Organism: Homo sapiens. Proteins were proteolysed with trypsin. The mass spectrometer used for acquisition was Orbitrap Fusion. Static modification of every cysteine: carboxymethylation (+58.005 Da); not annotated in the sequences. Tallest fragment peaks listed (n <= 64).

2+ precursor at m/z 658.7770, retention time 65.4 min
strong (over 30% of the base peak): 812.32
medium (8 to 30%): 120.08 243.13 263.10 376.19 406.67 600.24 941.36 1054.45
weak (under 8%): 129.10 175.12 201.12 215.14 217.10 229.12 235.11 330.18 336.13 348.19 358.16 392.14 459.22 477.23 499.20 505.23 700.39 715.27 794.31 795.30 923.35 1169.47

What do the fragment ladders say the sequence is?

The precursor has m/z 658.7770 and charge 2+, which gives a neutral mass of 1315.539 Da.

The y ladder begins at 19.018 (water plus a proton) and is read from the C-terminus:
y1 175.12: +156.10 = R
y2 336.13: +161.01 = C(+58.01)
y3 499.20: +163.07 = Y
y4 600.24: +101.04 = T
y5 715.27: +115.03 = D
y6 812.32: +97.05 = P
y7 941.36: +129.04 = E
y8 1054.45: +113.09 = L/I
y9 1169.47: +115.02 = D
Beyond the last y ion, up to the whole peptide (MH+): 147.08 = F

b ladder, read from the N-terminal end, beginning with a proton (1.007):
b2 263.10: +262.09 = tentatively D + F, or M + M, order unknown
b3 376.19: +113.09 = L/I
b4 505.23: +129.04 = E

Peptide matched to the spectrum: FDLEPDTYCR, computed mass 1315.539 Da. Note that the steps do not separate L from I.

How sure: 99%
Interpreted peaks:
m/z 812.32: y6
m/z 263.10: b2
m/z 941.36: y7
m/z 600.24: y4
m/z 376.19: b3
m/z 120.08: imm F
m/z 1054.45: y8
m/z 406.67: y6++
m/z 243.13: internal LE
m/z 235.11: a2
m/z 505.23: b4
m/z 1169.47: y9
m/z 715.27: y5
m/z 215.14: internal LE-CO
m/z 923.35: y7-H2O
m/z 358.16: internal DLE
m/z 477.23: a4
m/z 201.12: internal DL-CO
m/z 499.20: y3
m/z 348.19: a3
m/z 175.12: y1
m/z 229.12: internal DL
m/z 795.30: y6-NH3
m/z 336.13: y2
m/z 794.31: y6-H2O